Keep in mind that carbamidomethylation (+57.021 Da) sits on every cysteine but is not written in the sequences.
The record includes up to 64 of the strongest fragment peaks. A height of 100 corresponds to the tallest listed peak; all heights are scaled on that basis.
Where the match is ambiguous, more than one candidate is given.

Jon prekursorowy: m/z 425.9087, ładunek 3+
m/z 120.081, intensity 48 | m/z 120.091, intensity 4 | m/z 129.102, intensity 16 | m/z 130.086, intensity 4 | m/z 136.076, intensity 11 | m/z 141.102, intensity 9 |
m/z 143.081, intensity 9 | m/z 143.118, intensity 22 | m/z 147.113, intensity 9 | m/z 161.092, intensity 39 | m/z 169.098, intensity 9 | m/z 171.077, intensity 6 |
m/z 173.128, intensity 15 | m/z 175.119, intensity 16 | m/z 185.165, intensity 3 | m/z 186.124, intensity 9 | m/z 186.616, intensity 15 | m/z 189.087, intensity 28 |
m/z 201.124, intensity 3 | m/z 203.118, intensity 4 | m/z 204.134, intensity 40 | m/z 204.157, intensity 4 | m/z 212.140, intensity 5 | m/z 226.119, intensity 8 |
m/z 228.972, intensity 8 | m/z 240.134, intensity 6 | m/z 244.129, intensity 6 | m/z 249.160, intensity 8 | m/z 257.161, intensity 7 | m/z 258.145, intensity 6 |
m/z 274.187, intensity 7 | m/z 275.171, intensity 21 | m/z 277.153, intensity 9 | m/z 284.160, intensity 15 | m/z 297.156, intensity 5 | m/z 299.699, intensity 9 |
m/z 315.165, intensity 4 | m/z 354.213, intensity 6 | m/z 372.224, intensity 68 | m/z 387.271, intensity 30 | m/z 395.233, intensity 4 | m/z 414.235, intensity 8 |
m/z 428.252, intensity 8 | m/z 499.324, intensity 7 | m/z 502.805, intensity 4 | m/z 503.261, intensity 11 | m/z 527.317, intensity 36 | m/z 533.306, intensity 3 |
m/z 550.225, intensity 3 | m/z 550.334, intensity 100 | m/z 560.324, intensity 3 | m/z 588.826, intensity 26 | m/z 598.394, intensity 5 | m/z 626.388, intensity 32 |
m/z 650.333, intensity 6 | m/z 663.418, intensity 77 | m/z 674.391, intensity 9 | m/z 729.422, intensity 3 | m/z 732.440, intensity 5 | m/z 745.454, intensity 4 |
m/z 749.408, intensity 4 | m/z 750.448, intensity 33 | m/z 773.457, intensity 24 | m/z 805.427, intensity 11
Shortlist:
* VGDK(me)IVFMPAGK	75%
* VGD(me)KIVFMPAGK	15%
The doubt is over which residue is modified.
Assigned peaks, taking the likeliest candidate: {"imm. F": 120.081, "a2": 129.102, "y1-NH3": 130.086, "y1": 147.113, "y2-H2O": 186.124, "y4^2+": 186.616, "y2": 204.134, "int(PAG)": 226.119, "a3": 244.129, "y3-H2O": 257.161, "y3-NH3": 258.145, "y3": 275.171, "int(GDK(me))": 315.165, "y4-H2O": 354.213, "y4": 372.224, "b4": 414.235, "int(GDK(me)I)": 428.252, "a5": 499.324, "y9^2+": 502.805, "y5": 503.261, "b5": 527.317, "y11^2+": 588.826, "a6": 598.394, "b6": 626.388, "y6": 650.333, "y7": 749.408, "b7": 773.457}

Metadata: Sample conditions: organism: Metallosphaera javensis; material: whole cells; treatment: none (host monoculture). Digestion was done with trypsin. Fragment spectra were generated by HCD and measured on Orbitrap Exploris 480.